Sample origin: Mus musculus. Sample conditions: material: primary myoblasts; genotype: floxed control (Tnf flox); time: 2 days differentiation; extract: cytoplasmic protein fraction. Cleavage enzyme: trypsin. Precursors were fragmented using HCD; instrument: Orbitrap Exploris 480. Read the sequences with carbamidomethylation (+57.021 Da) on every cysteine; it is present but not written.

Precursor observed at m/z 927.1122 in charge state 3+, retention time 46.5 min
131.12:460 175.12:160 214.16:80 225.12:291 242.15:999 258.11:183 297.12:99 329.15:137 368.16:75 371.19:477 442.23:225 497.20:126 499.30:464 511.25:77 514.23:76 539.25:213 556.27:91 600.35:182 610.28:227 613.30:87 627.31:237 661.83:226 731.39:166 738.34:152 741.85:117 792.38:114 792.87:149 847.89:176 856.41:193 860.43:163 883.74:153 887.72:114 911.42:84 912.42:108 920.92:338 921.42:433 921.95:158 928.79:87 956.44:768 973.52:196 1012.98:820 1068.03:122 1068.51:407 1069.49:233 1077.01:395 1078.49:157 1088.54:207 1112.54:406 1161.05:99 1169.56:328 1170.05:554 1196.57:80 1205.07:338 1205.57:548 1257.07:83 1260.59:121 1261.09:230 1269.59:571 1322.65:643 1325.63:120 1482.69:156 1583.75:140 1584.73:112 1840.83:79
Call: LQEANAQLAEQTCPHDLEMTPVQR - 99%
PTMs: only the fixed ones
Monoisotopic mass: 2778.3065 Da
Intensity explained: 85%
Protein match: Lethal(2) giant larvae protein homolog 1 (Llgl1, Q80Y17)
Location: 684-707
Residues whose order the peaks leave open: L1-Q2, P21-Q23
Interpreted peaks:
y1: 175.12
a2: 214.16
b2-NH3: 225.12
b2: 242.15
internal-QE: 258.11
internal-QEA: 329.15
b3: 371.19
b4: 442.23
y4: 499.30
b5-NH3: 539.25
b5: 556.27
y5: 600.35
b6-NH3: 610.28
y10^2+: 613.30
b6: 627.31
y11^2+: 661.83
y6: 731.39
b7-NH3: 738.34
y12^2+: 741.85
y13^2+: 792.38
y13^2+ isotope: 792.87
y14-NH3^2+: 847.89
y14^2+: 856.41
y7: 860.43
y15-NH3^2+: 912.42
y15^2+: 920.92
prec-NH3^3+: 921.42
y16^2+: 956.44
y8: 973.52
y17^2+: 1012.98
y18-NH3^2+: 1068.51
y18^2+: 1077.01
y9: 1088.54
y19^2+: 1112.54
y20-NH3^2+: 1161.05
y20^2+: 1169.56
y20^2+ isotope: 1170.05
y21-NH3^2+: 1196.57
y21^2+: 1205.07
y21^2+ isotope: 1205.57
y22-H2O^2+: 1260.59
y22-NH3^2+: 1261.09
y22^2+: 1269.59
y11: 1322.65
y12: 1482.69
y13: 1583.75
y15: 1840.83